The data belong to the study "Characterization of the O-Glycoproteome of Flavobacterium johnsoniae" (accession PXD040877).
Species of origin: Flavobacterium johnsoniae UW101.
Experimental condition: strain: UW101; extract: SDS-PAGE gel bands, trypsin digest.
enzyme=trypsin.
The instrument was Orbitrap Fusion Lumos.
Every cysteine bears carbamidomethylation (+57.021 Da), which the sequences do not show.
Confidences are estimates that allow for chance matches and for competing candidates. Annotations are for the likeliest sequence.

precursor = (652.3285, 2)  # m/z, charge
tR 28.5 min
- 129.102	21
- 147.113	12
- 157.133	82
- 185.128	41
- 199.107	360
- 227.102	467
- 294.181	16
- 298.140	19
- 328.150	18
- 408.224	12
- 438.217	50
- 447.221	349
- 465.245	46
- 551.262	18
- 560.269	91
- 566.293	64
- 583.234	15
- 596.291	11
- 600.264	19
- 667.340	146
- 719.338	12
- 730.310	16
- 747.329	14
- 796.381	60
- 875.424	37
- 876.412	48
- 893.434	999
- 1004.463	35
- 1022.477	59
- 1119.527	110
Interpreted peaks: 147.113 y1 +K, 294.181 y2 +F, 408.224 y3 +N, 465.245 y4 +G, 566.293 y5 +T, 667.340 y6 +T, 796.381 y7 +E, 893.434 y8 +P, 447.221 y8++, 1022.477 y9 +E, 1119.527 y10 +P, 560.269 y10++, 185.128 b2 +LA, 129.102 y1-H2O, 875.424 y8-H2O, 876.412 y8-NH3, 438.217 y8-H2O++, 1004.463 y9-H2O, 551.262 y10-H2O++, 157.133 a2, 199.107 PE-CO internal, 227.102 PE internal, 298.140 APE internal, 328.150 PET internal, 600.264 PETTGN internal
Candidate peptides:
  LAPEPETTGNFK: very strong, 99%
Mass error: -2.4 ppm
Intensity explained: 98%
Backbone bonds with an ion: 10 of 11
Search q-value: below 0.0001
Neutral mass: 1302.642 Da